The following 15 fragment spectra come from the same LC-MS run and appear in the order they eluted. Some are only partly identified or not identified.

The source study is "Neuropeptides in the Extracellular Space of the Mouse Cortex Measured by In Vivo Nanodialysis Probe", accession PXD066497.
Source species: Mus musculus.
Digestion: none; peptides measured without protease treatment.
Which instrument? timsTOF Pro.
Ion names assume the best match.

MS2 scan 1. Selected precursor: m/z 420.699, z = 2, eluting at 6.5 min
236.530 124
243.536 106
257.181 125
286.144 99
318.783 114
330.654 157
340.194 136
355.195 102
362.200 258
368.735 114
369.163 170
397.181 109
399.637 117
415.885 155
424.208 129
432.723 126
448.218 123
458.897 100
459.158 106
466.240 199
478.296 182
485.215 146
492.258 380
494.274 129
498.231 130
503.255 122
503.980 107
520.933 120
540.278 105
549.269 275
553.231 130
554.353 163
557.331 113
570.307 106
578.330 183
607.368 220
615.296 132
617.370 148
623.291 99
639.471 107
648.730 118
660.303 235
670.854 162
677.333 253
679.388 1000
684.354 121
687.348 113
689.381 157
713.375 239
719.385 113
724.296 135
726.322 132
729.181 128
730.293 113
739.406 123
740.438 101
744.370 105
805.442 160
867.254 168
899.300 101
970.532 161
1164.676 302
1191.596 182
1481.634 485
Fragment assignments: no ion series assigned
First choice: no confident match

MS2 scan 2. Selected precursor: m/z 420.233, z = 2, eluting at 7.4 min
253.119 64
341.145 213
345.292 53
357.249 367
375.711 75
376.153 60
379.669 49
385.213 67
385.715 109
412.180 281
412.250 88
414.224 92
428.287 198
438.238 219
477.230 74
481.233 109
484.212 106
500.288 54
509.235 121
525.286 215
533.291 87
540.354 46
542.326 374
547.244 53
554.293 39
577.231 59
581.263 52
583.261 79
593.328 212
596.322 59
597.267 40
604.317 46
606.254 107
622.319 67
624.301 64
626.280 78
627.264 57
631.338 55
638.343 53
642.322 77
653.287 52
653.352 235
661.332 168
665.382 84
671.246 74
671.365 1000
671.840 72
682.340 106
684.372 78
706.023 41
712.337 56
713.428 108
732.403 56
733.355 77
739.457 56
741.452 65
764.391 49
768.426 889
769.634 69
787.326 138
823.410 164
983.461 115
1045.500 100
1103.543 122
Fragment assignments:
357.249 y3 +PLK
428.287 y4 +A
542.326 y5 +N
671.365 y6 +E
768.426 y7 +P
412.180 b4
653.352 y6-H2O
375.711 y7-H2O^2+
341.145 int(PEN)
509.235 int(PENAP)
622.319 int(PENAPL)
First choice: APENAPLK (very strong, 98%)
Calculated monoisotopic mass: 838.4549 Da
Explained intensity: 46%
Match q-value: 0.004
Stretches of unproven order: P6-K8

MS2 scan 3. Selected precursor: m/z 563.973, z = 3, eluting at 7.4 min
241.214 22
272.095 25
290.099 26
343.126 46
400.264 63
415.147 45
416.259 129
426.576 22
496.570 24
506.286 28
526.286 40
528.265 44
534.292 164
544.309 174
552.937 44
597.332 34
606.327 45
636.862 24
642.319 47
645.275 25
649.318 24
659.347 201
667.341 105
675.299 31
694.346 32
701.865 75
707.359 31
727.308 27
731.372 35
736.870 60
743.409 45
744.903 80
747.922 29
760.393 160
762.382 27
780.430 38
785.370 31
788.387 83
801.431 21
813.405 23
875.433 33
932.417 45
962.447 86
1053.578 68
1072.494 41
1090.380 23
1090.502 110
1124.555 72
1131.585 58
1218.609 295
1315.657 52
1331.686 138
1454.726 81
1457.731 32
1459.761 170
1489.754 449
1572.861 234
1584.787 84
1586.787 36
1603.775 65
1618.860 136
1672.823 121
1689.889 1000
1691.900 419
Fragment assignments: no ion series assigned
First choice: no confident match

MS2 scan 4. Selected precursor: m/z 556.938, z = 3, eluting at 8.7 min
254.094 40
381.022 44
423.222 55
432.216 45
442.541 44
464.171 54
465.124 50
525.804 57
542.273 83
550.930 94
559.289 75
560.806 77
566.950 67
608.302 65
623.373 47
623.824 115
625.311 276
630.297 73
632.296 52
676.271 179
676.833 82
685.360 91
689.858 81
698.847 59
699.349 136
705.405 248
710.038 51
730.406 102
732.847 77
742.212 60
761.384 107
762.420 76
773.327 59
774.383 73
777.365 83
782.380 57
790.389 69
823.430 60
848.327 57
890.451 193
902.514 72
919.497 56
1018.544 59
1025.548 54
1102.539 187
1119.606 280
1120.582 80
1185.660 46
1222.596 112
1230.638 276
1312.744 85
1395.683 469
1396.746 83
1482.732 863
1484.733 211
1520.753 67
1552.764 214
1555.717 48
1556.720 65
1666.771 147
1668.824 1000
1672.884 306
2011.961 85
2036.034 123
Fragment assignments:
1482.732 y13
1102.539 b10
608.302 b11^2+ +I
689.858 b12^2+ +Y
790.389 b14^2+ +SN
625.311 y11-NH3^2+
761.384 y14-H2O^2+
550.930 precursor-H2O^3+
First choice: EGICIAHSYKIYSNA (very weak, 25%); something unlisted (moderate, 75%)

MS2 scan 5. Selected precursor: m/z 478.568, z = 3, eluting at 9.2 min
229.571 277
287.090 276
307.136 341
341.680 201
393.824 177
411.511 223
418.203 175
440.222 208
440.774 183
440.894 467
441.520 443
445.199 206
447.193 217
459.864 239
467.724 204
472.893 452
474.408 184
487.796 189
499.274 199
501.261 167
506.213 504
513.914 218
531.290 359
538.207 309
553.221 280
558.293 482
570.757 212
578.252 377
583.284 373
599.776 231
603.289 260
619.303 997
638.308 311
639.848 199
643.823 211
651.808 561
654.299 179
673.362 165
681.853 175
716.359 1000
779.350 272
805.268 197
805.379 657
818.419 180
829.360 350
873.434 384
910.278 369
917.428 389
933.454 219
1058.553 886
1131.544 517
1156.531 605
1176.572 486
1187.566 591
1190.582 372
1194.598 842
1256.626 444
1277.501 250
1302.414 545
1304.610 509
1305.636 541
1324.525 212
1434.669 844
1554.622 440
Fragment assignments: no ion series assigned
First choice: no reliable match

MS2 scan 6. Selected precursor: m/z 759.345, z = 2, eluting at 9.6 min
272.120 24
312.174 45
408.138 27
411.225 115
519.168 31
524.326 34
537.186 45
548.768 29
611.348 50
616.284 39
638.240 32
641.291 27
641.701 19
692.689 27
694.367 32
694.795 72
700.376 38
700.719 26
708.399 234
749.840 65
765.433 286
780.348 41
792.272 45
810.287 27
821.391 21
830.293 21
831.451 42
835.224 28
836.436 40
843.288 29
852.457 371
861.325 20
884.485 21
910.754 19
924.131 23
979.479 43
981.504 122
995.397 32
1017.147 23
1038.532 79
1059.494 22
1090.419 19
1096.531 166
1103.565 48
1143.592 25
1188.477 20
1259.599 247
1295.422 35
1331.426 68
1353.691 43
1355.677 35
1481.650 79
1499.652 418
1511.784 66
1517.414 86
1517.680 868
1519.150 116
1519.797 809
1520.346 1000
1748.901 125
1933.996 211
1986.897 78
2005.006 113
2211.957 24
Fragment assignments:
708.399 y7
981.504 y9 +WS
1096.531 y10 +D
1259.599 y11 +Y
537.186 b4
810.287 b6 +WS
519.168 b4-H2O
792.272 b6-H2O
1517.680 precursor
First choice: EEYDWSAFAVITS (moderate, 65%); something unlisted (very weak, 35%)

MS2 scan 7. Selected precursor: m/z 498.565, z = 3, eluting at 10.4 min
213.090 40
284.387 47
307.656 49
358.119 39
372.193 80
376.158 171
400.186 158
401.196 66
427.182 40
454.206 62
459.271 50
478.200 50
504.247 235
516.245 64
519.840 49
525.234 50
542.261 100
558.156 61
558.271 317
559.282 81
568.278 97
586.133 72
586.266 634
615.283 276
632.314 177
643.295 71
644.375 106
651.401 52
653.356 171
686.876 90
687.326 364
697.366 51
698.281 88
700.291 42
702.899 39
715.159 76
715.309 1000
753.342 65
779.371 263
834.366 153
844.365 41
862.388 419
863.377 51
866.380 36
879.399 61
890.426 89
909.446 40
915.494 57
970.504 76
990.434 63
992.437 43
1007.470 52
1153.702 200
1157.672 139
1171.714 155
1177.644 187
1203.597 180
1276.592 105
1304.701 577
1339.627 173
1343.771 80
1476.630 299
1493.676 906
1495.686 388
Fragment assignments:
376.158 y3 +YGH
504.247 y4 +K
632.314 y5 +Q
779.371 y6 +F
400.186 b3 +NRE
586.266 b4 +W
715.309 b5 +E
862.388 b6 +F
990.434 b7 +Q
615.283 y5-NH3
890.426 y7-H2O
698.281 b5-NH3
844.365 b6-H2O
372.193 a3
558.271 a4
1493.676 precursor
First choice: NREWEFQKYGH (very strong, 98%)
Calculated monoisotopic mass: 1492.6848 Da
Explained intensity: 49%
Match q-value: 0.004
Stretches of unproven order: N1-E3, Y9-H11

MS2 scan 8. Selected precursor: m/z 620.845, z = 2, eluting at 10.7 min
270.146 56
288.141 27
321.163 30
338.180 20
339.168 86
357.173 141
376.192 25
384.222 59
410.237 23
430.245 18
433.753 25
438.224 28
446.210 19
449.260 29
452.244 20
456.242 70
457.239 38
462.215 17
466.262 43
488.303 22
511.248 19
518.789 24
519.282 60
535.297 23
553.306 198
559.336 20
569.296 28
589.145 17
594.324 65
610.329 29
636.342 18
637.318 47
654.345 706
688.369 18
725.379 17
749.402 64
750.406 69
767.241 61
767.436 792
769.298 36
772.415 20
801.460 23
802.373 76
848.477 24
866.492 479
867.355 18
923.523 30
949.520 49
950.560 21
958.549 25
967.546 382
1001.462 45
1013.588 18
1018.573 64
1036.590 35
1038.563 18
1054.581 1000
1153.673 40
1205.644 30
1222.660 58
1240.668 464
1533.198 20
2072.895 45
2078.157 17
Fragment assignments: no ion series assigned
First choice: not identified

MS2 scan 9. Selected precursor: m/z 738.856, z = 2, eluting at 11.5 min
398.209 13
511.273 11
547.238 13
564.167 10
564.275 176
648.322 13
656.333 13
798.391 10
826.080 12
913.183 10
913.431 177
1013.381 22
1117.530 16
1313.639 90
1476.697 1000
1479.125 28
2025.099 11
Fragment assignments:
564.275 y4
398.209 b3 +(+42.01)-AQR
913.431 b8
648.322 b11^2+ +PER
First choice: (+42.01)-AQRTGLEDPERY (moderate, 80%); something unlisted (very weak, 20%)

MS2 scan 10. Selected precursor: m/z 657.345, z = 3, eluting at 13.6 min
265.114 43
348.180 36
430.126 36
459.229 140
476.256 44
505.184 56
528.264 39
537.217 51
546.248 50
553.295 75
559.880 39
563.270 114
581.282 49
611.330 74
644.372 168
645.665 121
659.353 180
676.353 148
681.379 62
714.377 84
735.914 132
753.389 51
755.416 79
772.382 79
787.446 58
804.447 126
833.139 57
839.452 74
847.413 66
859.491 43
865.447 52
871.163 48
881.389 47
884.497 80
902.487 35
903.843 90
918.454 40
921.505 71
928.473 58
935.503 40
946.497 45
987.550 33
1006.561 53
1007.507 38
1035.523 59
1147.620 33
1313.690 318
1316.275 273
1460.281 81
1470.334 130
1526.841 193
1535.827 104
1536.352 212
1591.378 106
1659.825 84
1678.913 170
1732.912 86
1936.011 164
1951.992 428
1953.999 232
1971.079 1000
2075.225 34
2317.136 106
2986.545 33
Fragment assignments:
348.180 y3 +KNS
563.270 y5 +SQ
676.353 y6 +I
804.447 y7 +K
553.295 y10^2+ +VAM
839.452 y15^2+
1035.523 b9
546.248 y5-NH3
918.454 y8-NH3
659.353 y12-NH3^2+
505.184 b4-H2O
847.413 b7-H2O
1732.912 b15-H2O
265.114 a2
First choice: EYTELKTVAMKISQKNS (strong, 90%)
Calculated monoisotopic mass: 1969.0190 Da
Explained intensity: 17%
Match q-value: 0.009
Stretches of unproven order: E1-Y2, T3-T7, V8-A9, S13-Q14, K15-S17

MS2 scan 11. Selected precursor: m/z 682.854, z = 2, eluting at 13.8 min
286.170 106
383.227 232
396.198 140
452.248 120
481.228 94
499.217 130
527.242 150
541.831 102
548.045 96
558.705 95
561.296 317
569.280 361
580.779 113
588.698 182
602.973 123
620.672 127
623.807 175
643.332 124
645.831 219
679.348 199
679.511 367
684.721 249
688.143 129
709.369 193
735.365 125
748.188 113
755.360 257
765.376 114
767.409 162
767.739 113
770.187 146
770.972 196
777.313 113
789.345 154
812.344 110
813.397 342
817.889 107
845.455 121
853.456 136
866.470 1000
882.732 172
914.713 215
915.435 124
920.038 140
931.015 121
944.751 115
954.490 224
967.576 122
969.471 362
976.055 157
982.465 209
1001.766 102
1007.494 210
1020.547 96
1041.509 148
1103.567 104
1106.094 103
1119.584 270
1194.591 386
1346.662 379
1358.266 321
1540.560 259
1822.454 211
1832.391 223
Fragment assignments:
286.170 y3 +PLG
383.227 y4 +P
866.470 y8
969.471 y9 +C
569.280 y11^2+ +PA
1194.591 y12 +G
982.465 b10
645.831 y13-NH3^2+
481.228 b6-H2O
First choice: GLGPACPTREPPLG (strong, 90%)
Calculated monoisotopic mass: 1363.6918 Da
Explained intensity: 24%
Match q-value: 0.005
Stretches of unproven order: G1-L2, P4-A5, P7-E10, P12-G14

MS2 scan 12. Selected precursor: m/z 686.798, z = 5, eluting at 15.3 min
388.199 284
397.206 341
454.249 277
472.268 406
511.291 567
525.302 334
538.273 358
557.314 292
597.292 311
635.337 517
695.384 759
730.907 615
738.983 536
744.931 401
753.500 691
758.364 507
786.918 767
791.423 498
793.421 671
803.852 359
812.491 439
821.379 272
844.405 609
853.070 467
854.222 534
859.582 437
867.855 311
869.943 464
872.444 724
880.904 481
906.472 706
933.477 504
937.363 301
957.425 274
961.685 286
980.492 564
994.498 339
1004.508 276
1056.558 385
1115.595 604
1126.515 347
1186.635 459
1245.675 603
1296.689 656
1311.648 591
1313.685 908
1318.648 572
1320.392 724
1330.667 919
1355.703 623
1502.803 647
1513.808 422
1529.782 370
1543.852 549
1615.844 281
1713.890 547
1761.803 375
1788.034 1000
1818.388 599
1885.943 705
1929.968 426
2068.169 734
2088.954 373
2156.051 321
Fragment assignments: no ion series assigned
First choice: no peptide assigned

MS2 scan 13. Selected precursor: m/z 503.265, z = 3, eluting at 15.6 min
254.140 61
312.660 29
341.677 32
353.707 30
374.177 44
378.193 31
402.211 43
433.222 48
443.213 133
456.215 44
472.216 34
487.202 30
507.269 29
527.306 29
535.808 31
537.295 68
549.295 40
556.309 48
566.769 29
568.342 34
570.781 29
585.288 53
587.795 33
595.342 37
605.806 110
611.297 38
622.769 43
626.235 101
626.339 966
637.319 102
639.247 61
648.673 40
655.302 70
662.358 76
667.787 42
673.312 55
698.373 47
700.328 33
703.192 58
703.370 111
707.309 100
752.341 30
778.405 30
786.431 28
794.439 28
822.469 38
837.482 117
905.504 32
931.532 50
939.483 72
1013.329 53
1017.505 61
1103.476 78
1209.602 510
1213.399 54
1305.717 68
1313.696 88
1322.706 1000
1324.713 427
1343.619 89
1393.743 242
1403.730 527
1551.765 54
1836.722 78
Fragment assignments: no ion series assigned
First choice: unassigned

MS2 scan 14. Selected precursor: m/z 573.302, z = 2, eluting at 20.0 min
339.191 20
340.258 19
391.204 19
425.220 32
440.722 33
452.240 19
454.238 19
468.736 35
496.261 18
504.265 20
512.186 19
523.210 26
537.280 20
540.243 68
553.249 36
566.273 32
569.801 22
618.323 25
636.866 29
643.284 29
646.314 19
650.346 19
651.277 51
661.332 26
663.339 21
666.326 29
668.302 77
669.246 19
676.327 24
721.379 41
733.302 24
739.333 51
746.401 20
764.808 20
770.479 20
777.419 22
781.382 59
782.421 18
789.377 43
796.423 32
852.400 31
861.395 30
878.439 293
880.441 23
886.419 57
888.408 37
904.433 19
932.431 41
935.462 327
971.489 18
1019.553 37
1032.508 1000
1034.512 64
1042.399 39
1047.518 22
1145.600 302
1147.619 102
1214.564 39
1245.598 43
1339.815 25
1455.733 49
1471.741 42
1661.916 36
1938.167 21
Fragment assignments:
425.220 y3 +MFK
540.243 y4 +D
668.302 y5 +Q
781.382 y6 +L
391.204 y6^2+
878.439 y7 +P
935.462 y8 +G
1032.508 y9 +P
721.379 b7
523.210 y4-NH3
651.277 y5-NH3
861.395 y7-NH3
1145.600 precursor
First choice: LPGPLQDMFK (very strong, 99%)
Calculated monoisotopic mass: 1144.5951 Da
Explained intensity: 60%
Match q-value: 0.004
Stretches of unproven order: M8-K10

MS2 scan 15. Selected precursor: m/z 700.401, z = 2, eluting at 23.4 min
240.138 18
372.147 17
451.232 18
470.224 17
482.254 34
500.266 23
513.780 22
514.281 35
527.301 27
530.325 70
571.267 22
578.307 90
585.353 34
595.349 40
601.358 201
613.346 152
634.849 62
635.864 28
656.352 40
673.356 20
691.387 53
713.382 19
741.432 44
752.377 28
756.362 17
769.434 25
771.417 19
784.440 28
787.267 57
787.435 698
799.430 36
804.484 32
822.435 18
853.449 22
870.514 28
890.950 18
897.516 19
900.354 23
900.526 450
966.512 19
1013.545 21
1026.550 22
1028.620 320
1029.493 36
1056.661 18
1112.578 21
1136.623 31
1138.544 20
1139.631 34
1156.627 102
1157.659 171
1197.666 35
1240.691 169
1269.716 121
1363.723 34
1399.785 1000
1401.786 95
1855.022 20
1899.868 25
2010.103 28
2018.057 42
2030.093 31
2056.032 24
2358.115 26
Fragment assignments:
530.325 y4
601.358 y5 +A
787.435 y6 +W
900.526 y7 +I
1028.620 y8 +K
1157.659 y9 +E
635.864 y10^2+ +I
500.266 b4
613.346 b5 +I
799.430 b6 +W
1026.550 b8 +AR
513.780 b8^2+
578.307 b9^2+ +E
634.849 b10^2+ +I
769.434 y6-H2O
1139.631 y9-H2O
482.254 b4-H2O
595.349 b5-H2O
853.449 b7-NH3
585.353 a5
691.387 precursor-H2O^2+
1399.785 precursor
527.301 int(IWAR)
First choice: (+42.01)-SIEKIWAREIL (very strong, 99%)
Calculated monoisotopic mass: 1398.7871 Da
Explained intensity: 71%
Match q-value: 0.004
Stretches of unproven order: none